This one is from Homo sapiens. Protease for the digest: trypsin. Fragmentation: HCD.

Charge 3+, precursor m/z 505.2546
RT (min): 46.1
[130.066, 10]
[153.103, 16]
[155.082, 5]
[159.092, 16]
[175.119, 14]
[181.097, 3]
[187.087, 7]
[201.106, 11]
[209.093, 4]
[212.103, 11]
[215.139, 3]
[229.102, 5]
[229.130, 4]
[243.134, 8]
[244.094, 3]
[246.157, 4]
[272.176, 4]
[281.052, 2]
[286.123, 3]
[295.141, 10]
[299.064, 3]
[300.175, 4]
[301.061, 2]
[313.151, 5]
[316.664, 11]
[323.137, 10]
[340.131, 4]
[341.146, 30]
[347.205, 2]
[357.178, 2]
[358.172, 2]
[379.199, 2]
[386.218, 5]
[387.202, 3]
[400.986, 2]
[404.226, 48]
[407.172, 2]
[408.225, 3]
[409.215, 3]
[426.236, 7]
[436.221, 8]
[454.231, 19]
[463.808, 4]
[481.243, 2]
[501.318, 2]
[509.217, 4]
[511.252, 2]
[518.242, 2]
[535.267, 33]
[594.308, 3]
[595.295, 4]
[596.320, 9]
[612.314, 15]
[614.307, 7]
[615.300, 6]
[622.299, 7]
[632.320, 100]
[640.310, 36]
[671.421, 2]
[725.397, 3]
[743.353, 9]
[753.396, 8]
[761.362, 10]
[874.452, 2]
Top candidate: PGGELWIEPMGTAR
Est. probability: 0.99
PTMs: none
Molecular formula: C67H104N18O20S
Monoisotopic mass: 1512.7395 Da
Error: +1.6 ppm
Explained intensity: 80%
Protein: Transmembrane protein C16orf54 (C16orf54, Q6UWD8)
Protein positions: 76-89
Taxon: Homo sapiens
Observed mass: 1512.742 Da
Order taken from the database: P1-G2
Assigned peaks: 155.08: b2 | 159.09: immonium W | 175.12: y1 | 201.11: internal PM-CO | 212.10: b3 | 215.14: internal EL-CO | 229.10: internal PM | 229.13: y2-NH3 | 243.13: internal EL | 244.09: internal GGE | 246.16: y2 | 286.12: internal PMG | 313.15: a4 | 316.66: y6++ | 323.14: b4-H2O | 341.15: b4 | 347.21: y3 | 357.18: internal GGEL | 386.22: y4-H2O | 387.20: y4-NH3 | 404.23: y4 | 426.24: a5 | 436.22: b5-H2O | 454.23: b5 | 518.24: y5-NH3 | 535.27: y5 | 612.31: a6 | 614.31: y6-H2O | 615.30: y6-NH3 | 622.30: b6-H2O | 632.32: y6 | 640.31: b6 | 725.40: a7 | 743.35: y7-H2O | 753.40: b7 | 761.36: y7 | 874.45: y8